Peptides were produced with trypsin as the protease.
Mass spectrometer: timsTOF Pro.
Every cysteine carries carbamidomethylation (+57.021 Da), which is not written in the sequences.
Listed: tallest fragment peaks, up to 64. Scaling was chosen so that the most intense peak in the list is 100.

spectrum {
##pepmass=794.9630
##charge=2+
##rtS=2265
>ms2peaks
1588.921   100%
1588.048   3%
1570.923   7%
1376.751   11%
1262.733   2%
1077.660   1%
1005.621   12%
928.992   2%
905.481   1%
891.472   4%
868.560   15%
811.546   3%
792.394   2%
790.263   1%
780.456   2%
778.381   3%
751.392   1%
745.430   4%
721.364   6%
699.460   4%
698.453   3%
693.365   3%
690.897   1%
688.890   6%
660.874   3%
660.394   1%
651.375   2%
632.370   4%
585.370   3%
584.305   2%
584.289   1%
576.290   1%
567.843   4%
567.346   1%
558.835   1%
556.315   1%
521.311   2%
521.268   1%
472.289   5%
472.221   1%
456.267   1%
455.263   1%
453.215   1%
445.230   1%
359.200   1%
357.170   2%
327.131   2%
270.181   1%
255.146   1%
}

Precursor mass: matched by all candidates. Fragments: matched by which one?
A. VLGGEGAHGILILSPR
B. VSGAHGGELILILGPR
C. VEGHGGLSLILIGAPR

Option A: VLGGEGAHGILILSPR.

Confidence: 99%
Peak labels: 255.15 -> y2-17, 270.18 -> b3, 359.20 -> y3, 455.26 -> y4-17, 472.29 -> y4, 558.84 -> y11-17^2, 567.35 -> y11^2, 584.31 -> b7, 585.37 -> y5, 651.38 -> y13-18^2, 688.89 -> y14^2, 693.37 -> a8, 698.45 -> y6, 721.36 -> b8, 745.43 -> y15^2, 778.38 -> b9, 811.55 -> y7, 868.56 -> y8, 891.47 -> b10, 1005.62 -> y9, 1262.73 -> y12, 1376.75 -> y14, 1588.92 -> prec